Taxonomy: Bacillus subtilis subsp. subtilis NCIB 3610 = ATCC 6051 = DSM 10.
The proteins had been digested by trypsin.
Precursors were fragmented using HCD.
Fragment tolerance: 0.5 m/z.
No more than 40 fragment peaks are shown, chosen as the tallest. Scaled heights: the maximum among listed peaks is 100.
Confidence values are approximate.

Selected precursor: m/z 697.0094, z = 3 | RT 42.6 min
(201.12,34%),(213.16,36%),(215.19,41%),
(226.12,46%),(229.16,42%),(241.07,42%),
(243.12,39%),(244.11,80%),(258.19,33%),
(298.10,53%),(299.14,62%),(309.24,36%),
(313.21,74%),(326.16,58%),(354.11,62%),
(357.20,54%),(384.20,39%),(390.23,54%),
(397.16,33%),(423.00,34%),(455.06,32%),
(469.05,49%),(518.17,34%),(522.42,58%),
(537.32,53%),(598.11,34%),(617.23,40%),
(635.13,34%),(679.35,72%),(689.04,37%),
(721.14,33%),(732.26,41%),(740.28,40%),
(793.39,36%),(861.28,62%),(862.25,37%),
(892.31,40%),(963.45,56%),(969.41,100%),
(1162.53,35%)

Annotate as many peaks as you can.
y_4 518.17; y_5 617.23; y_5^2+ 309.24; y_6 732.26; y_7 861.28; b_2 241.07; b_3 354.11; b_4 469.05; b_11^2+ 679.35; y_7 13C 862.25

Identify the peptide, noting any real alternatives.
(pyro)-QELDQFKNELEDVKNEK - confident, 99%

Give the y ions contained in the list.
y4, y5, y6 and y7.

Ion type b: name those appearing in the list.
b2, b3, b4 and b11.

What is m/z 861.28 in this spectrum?
The peak at m/z 861.28 is the ion y_7, which here means the last 7 residues (EDVKNEK), charge 1+.

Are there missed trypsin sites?
Number missed: 2, directly after K7 and K14.